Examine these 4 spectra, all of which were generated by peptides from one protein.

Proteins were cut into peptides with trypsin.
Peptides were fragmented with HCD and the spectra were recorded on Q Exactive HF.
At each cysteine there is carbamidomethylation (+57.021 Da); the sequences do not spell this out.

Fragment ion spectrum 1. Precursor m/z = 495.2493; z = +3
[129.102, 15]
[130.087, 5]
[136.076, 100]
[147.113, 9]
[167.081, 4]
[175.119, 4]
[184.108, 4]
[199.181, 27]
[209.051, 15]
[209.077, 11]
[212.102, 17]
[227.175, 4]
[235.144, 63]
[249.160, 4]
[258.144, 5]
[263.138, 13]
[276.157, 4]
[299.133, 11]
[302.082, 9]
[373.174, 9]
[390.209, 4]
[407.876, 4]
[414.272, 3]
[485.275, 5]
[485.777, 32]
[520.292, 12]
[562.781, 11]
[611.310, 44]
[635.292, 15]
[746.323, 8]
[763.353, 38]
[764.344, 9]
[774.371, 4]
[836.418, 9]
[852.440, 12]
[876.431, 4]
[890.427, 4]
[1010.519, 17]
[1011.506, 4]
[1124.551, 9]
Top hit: VYPNSAGYKEVEK, probability 90%
Explained peaks: y1 +K at 147.113; y2 +E at 276.157; y7 at 852.440; y9 +SA at 1010.519; y10 +N at 1124.551; y10(2+) at 562.781; y11(2+) +P at 611.310; y11(3+) at 407.876; b2 +VY at 263.138; y1-H2O at 129.102; y1-NH3 at 130.087; y2-H2O at 258.144; a2 at 235.144; internal PN-CO at 184.108; internal PN at 212.102; internal PNS at 299.133; imm(Y) at 136.076

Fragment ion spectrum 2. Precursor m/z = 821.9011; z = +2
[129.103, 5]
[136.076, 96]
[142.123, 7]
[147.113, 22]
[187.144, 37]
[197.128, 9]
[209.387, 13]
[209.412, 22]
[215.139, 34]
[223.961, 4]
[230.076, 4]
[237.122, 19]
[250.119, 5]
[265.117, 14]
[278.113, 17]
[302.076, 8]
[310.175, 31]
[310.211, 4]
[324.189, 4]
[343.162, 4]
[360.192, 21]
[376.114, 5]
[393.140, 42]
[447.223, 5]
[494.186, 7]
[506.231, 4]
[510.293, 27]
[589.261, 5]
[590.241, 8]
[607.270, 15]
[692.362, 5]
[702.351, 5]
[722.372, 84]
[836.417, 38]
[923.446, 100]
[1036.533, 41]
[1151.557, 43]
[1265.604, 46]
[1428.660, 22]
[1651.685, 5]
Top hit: LTYNDLSNPDSLYK, probability 99%
Explained peaks: y1 +K at 147.113; y2 +Y at 310.175; y4 +SL at 510.293; y6 +PD at 722.372; y7 +N at 836.417; y8 +S at 923.446; y9 +L at 1036.533; y10 +D at 1151.557; y11 +N at 1265.604; y12 +Y at 1428.660; b2 +LT at 215.139; b5 +YND at 607.270; y1-H2O at 129.103; b2-H2O at 197.128; b3-H2O at 360.192; b5-H2O at 589.261; b5-NH3 at 590.241; b6-H2O at 702.351; a2 at 187.144; internal ND at 230.076; internal TY-CO at 237.122; internal YN-CO at 250.119; internal TY at 265.117; internal YN at 278.113; internal NDL at 343.162; internal YND at 393.140; internal TYND at 494.186; imm(Y) at 136.076

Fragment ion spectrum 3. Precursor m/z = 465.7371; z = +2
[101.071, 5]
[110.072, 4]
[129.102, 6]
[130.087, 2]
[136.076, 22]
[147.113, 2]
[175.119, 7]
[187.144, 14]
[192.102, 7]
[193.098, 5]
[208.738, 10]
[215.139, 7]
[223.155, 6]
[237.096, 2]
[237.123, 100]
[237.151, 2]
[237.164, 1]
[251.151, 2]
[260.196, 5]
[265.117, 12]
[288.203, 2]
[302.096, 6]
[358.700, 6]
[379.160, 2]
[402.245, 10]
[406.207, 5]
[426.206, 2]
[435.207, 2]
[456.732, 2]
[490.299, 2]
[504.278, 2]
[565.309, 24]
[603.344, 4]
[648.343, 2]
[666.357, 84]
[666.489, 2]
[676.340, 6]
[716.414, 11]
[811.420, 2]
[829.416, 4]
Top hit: TYTYNIR, probability 99%
Explained peaks: y1 +R at 175.119; y2 +I at 288.203; y3 +N at 402.245; y4 +Y at 565.309; y5 +T at 666.357; y6 +Y at 829.416; b2 +TY at 265.117; y5-H2O at 648.343; y6-H2O(2+) at 406.207; a2 at 237.123; p-H2O(2+) at 456.732; internal TYN at 379.160; imm(Y) at 136.076

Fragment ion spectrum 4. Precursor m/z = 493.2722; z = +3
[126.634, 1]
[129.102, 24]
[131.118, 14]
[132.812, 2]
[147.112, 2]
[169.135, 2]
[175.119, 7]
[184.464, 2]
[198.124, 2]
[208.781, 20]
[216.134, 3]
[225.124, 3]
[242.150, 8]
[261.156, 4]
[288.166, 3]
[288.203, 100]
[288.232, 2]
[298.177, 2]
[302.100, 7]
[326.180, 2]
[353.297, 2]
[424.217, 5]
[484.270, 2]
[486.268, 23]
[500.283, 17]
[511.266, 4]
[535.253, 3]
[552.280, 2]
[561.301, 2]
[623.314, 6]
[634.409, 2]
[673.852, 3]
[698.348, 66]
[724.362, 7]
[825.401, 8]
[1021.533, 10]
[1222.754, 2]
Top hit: LQSKPVTTAQYNK, probability 99%
Explained peaks: y1 +K at 147.112; y2 +N at 261.156; y3 +Y at 424.217; y4 +Q at 552.280; y5 +A at 623.314; y6 +T at 724.362; y7 +T at 825.401; y9 +PV at 1021.533; y9(2+) at 511.266; b2 +LQ at 242.150; y1-H2O at 129.102; y4-NH3 at 535.253; y12-H2O(2+) at 673.852; b2-NH3 at 225.124

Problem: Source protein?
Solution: Peptide-binding protein (BSQ49_05390, A0A3S6QP48, Liquorilactobacillus hordei).

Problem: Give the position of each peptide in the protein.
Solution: TYTYNIR (95-101), LTYNDLSNPDSLYK (252-265), VYPNSAGYKEVEK (277-289), LQSKPVTTAQYNK (622-634).

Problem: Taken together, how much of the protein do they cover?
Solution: Residue count: 47 covered of 653 total (7%).